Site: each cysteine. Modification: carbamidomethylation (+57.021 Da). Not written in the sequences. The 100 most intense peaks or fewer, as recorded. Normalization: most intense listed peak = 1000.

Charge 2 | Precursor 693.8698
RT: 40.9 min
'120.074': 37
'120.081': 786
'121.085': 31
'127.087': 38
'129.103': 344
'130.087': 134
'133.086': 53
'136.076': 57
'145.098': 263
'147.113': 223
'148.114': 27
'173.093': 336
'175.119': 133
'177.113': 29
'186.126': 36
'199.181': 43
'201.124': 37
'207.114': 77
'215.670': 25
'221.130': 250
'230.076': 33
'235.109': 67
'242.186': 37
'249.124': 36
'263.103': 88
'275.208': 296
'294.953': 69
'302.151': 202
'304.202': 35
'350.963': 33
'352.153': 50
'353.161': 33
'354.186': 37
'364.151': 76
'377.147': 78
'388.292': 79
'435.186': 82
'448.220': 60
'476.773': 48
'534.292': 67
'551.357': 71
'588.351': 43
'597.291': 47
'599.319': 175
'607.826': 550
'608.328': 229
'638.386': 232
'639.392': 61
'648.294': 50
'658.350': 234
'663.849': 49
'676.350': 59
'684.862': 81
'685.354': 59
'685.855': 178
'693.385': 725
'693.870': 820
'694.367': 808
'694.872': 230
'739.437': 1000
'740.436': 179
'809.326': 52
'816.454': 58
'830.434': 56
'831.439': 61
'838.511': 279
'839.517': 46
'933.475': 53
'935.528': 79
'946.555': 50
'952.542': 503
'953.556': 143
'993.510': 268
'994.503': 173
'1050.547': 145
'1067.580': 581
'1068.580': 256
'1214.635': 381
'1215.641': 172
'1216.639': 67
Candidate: ATFDNVTSYLKK
ID confidence: high, 99%
Mods: none
Calculated mass: 1385.7191 Da
Error: +4.3 ppm
Explained intensity: 80%
Bonds covered: 11 of 11
From protein: tRNA (guanine-N(7)-)-methyltransferase non-catalytic subunit WDR4 (WDR4, P57081)
Protein's organism: Homo sapiens
Measured neutral mass: 1385.725 Da
Order not shown by the fragments: none
Assignments: [(739.437, "y6+"), (693.870, "prec++"), (694.367, "prec++ isotope"), (120.081, "imm. F"), (1067.580, "y9+"), (607.826, "y10++"), (952.542, "y8+"), (1214.635, "y10+"), (129.103, "y1-H2O+"), (173.093, "b2+"), (275.208, "y2+"), (838.511, "y7+"), (145.098, "a2+"), (1068.580, "y9+ isotope"), (221.130, "internal TF-CO"), (658.350, "y11++"), (638.386, "y5+"), (694.872, "prec++ 2nd isotope"), (608.328, "y10++ isotope"), (147.113, "y1+"), (302.151, "b3-H2O+"), (740.436, "y6+ isotope"), (599.319, "y10-NH3++"), (1215.641, "y10+ isotope"), (1050.547, "y9-NH3+"), (130.087, "y1-NH3+"), (263.103, "internal FD"), (435.186, "b4+"), (684.862, "prec-H2O++"), (388.292, "y3+"), (935.528, "y8-NH3+"), (377.147, "internal FDN"), (364.151, "internal TFD"), (551.357, "y4+"), (235.109, "internal FD-CO"), (534.292, "y9++"), (1216.639, "y10+ 2nd isotope"), (639.392, "y5+ isotope"), (685.354, "prec-NH3++"), (136.076, "imm. Y"), (648.294, "b6+"), (352.153, "internal TSY"), (476.773, "y8++"), (839.517, "y7+ isotope"), (242.186, "internal LK"), (201.124, "internal VT"), (249.124, "internal TF"), (230.076, "internal DN"), (121.085, "imm. F isotope"), (148.114, "y1+ isotope")]

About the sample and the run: The sample was obtained from Homo sapiens. Protease used: trypsin. The data were collected using HCD fragmentation.